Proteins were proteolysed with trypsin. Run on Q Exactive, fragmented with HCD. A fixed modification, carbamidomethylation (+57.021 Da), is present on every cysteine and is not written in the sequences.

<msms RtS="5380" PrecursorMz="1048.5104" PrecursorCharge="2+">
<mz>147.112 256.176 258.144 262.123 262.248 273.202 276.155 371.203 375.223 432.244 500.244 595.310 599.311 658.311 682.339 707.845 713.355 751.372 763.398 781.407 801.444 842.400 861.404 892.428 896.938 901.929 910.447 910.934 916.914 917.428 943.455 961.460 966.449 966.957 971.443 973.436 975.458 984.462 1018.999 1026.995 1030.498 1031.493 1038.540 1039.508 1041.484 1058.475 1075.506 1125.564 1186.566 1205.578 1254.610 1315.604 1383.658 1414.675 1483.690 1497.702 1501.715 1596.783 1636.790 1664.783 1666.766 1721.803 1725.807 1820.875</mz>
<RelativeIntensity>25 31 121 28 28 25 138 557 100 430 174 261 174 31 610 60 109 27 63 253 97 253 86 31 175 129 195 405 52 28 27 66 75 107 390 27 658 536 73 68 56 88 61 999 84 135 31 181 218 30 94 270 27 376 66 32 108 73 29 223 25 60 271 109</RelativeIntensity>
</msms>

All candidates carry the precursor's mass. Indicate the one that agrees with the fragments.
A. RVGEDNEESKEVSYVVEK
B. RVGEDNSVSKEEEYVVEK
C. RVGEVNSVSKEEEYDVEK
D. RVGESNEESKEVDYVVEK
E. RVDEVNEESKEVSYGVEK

Option E, RVDEVNEESKEVSYGVEK.

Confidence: 0.99
Assigned peaks: y1 at 147.112 | y2 at 276.155 | y3 at 375.223 | y4 at 432.244 | y5 at 595.310 | y6 at 682.339 | y7 at 781.407 | y8 at 910.447 | y9 at 1038.540 | y10 at 1125.564 | y11 at 1254.610 | y12 at 1383.658 | y13 at 1497.702 | y14 at 1596.783 | y15 at 1725.807 | b2 at 256.176 | b3 at 371.203 | b4 at 500.244 | b5 at 599.311 | b6 at 713.355 | b7 at 842.400 | b8 at 971.443 | b9 at 1058.475 | b10 at 1186.566 | b11 at 1315.604 | b11++ at 658.311 | b12 at 1414.675 | b12++ at 707.845 | b13 at 1501.715 | b13++ at 751.372 | b14 at 1664.783 | b15 at 1721.803 | b15++ at 861.404 | b16 at 1820.875 | b16++ at 910.934 | b17++ at 975.458 | y2-H2O at 258.144 | y7-H2O at 763.398 | y8-H2O at 892.428 | y17-H2O++ at 961.460 | b13-H2O at 1483.690 | b16-H2O++ at 901.929 | b17-H2O++ at 966.449 | b17-NH3++ at 966.957 | precursor-H2O++ at 1039.508